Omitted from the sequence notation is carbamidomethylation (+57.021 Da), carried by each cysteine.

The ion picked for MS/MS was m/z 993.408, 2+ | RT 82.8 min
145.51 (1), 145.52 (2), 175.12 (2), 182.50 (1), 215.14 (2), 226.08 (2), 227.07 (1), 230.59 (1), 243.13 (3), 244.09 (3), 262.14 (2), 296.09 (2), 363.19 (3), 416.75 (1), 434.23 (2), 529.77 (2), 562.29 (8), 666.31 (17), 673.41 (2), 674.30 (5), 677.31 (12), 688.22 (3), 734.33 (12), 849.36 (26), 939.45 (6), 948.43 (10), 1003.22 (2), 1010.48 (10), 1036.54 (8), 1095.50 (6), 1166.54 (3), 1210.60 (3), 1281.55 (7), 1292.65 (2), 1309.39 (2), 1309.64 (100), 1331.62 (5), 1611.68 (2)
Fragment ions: {"b2-H2O+": 226.08, "b2-NH3+": 227.07, "b2+": 244.09, "y2+": 262.14, "y3+": 363.19, "y4+": 434.23, "y6+": 562.29, "y7+": 677.31, "b6-NH3+": 688.22, "y8+": 734.33, "y9+": 849.36, "y10+": 948.43, "y11+": 1095.50, "y12+": 1166.54, "y13+": 1281.55, "y16+": 1611.68}
Candidates:
1) QDMSNEDAFVDGDGAATDK	very strong
Formula: C79H120N22O36S
Share of listed intensity explained: 37%
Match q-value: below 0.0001
Protein: Porin (B9G79_16185, A0A1Z3NC22)
Residues: 313-331
Precursor neutral mass: 1984.801 Da
Order not fixed by the main ion series: Q1-D2, S4-E6, G14-A15, D18-K19

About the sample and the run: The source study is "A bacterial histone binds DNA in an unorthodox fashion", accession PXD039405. Recorded for this sample: organism: Bdellovibrio bacteriovorus; material: cells; extract: whole cell extract; method: Q Exactive, HCD, 120 min gradient. The proteins were cleaved with trypsin. These are HCD spectra.